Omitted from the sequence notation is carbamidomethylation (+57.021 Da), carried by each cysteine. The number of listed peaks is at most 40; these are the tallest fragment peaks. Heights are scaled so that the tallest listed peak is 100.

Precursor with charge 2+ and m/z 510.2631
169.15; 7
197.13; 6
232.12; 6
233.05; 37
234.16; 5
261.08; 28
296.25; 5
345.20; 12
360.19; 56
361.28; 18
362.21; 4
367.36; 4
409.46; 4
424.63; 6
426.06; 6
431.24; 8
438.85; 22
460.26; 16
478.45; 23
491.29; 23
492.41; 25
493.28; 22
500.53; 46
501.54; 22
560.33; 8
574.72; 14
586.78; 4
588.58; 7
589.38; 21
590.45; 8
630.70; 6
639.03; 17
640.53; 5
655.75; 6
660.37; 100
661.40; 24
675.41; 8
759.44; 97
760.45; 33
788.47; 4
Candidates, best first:
1) M(ox)IVAEDIGR | 99%
Modifications: oxidation on M1; Mass error: -0.1 ppm; Backbone bonds with an ion: 6 of 8; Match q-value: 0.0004
Peaks accounted for:
y2	232.12
y3	345.20
y4	460.26
y5	589.38
y6	660.37
y7	759.44
b2	261.08
b3	360.19
b4	431.24
b5	560.33
b6	675.41
b7	788.47
a2	233.05
b3 isotope	361.28
y5 isotope	590.45
y6 isotope	661.40
y7 isotope	760.45

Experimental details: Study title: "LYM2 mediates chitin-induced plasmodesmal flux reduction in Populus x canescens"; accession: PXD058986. The sample comes from Populus tremula x Populus alba. The sample: strain: INRA 717-1B4; material: leaf; extract: chitin bead affinity pull-down, SDS-PAGE gel slice in-gel tryptic digest. enzyme=trypsin. The peptides were measured on LTQ Orbitrap Velos. Fragment masses are of low resolution, good to about 0.5 m/z.